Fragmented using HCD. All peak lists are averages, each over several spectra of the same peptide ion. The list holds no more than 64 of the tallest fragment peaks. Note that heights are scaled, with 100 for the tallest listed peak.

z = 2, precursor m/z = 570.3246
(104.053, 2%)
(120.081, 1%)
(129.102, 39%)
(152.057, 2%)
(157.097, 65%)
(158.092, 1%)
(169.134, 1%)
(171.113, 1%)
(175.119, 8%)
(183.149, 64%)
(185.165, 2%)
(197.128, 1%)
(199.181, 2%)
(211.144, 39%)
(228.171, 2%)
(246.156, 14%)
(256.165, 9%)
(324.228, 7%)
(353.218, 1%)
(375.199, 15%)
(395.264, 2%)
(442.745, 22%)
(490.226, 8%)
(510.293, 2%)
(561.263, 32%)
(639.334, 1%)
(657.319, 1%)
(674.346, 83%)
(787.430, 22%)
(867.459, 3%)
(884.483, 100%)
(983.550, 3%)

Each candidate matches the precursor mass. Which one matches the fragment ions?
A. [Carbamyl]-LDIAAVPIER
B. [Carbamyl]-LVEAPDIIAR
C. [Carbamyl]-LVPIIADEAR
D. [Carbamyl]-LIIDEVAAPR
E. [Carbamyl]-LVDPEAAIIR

Best fit: C

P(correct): 99%
Peak assignments: 175.119 -> y1, 246.156 -> y2, 375.199 -> y3, 490.226 -> y4, 561.263 -> y5, 674.346 -> y6, 787.430 -> y7, 884.483 -> y8, 442.745 -> y8(2+), 983.550 -> y9, 157.097 -> b1, 256.165 -> b2, 353.218 -> b3, 158.092 -> y1-NH3, 657.319 -> y6-NH3, 867.459 -> y8-NH3, 129.102 -> a1, 228.171 -> a2, 169.134 -> internal-VP-CO, 183.149 -> internal-PI-CO, 197.128 -> internal-VP, 211.144 -> internal-PI, 324.228 -> internal-PII, 395.264 -> internal-PIIA, 510.293 -> internal-PIIAD, 639.334 -> internal-PIIADE